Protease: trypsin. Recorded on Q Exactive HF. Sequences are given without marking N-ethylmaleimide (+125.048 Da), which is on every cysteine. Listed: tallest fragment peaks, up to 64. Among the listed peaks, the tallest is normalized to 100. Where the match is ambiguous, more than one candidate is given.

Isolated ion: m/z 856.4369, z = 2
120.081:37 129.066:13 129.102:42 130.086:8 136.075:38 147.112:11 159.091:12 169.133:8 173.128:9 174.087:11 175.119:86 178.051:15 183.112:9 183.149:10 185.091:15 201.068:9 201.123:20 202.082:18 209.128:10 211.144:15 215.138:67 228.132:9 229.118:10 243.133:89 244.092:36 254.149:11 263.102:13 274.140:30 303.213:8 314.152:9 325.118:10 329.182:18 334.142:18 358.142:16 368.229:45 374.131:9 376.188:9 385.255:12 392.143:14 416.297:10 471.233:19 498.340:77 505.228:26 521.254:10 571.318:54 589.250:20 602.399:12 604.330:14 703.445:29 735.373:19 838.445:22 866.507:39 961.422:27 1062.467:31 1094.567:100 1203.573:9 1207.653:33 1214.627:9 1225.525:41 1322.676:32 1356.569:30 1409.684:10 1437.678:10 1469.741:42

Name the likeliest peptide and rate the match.
IEFDICYTSVLKR
Estimated confidence: confident
Next best: nothing close

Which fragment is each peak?
m/z 120.08: imm(F)
m/z 136.08: imm(Y)
m/z 175.12: y1
m/z 201.12: int(DI-CO)
m/z 215.14: a2
m/z 229.12: int(DI)
m/z 243.13: b2
m/z 263.10: int(FD)
m/z 303.21: y2
m/z 374.13: int(EFD-H2O)
m/z 376.19: int(FDI)
m/z 392.14: int(EFD)
m/z 416.30: y3
m/z 498.34: y4-NH3
m/z 505.23: b4
m/z 602.40: y5
m/z 604.33: y9 2+
m/z 703.45: y6
m/z 735.37: y11 2+
m/z 866.51: y7
m/z 1094.57: y8
m/z 1207.65: y9
m/z 1322.68: y10
m/z 1469.74: y11

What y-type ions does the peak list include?
y1, y2, y3, y5, y6, y7, y8, y9, y10 and y11.

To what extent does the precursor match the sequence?
Calculated m/z: 856.4398; error: -3.4 ppm.